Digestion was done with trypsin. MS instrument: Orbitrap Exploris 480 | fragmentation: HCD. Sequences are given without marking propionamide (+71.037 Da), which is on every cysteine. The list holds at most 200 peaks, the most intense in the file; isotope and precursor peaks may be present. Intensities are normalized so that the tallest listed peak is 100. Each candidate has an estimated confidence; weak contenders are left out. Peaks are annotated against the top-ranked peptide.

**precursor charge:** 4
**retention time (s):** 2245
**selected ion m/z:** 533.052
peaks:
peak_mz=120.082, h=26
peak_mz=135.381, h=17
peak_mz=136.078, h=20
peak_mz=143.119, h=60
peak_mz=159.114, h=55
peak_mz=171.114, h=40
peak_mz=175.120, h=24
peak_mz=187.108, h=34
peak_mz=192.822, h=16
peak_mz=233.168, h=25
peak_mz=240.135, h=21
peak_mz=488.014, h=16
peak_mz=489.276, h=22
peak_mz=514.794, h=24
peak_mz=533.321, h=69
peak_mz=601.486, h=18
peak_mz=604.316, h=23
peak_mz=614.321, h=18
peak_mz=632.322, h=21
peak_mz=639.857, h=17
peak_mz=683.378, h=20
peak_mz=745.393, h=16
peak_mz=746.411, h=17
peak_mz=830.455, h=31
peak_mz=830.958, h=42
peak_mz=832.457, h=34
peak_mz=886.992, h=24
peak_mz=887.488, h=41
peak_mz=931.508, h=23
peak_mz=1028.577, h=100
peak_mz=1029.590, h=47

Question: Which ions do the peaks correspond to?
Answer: y1 +R at 175.120 | y4 +EGK at 489.276 | y7 +TEL at 832.457 | y8 +V at 931.508 | y9 +P at 1028.577 | y9++ at 514.794 | y11++ +HL at 639.857 | y12++ +S at 683.378 | y14++ +FF at 830.455 | y15++ +L at 886.992 | b2 +VA at 171.114 | b3-H2O at 240.135 | b7-H2O at 746.411 | a2 at 143.119 | internal-SV-CO at 159.114 | internal-SV at 187.108 | imm(F) at 120.082 | y14++ M+1 at 830.958 | y15++ M+1 at 887.488

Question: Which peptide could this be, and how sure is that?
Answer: VASVLFFSHLPVTELEGKR 99%

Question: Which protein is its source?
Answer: Chorismate dehydratase (mqnA, A0A1M6J657, Desulfofundulus thermosubterraneus), residues 80 to 98.

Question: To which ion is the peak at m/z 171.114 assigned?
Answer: The signal at m/z 171.114 is annotated b2: the first 2 residues (VA), charge 1+.

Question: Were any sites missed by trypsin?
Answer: 1, namely after K18.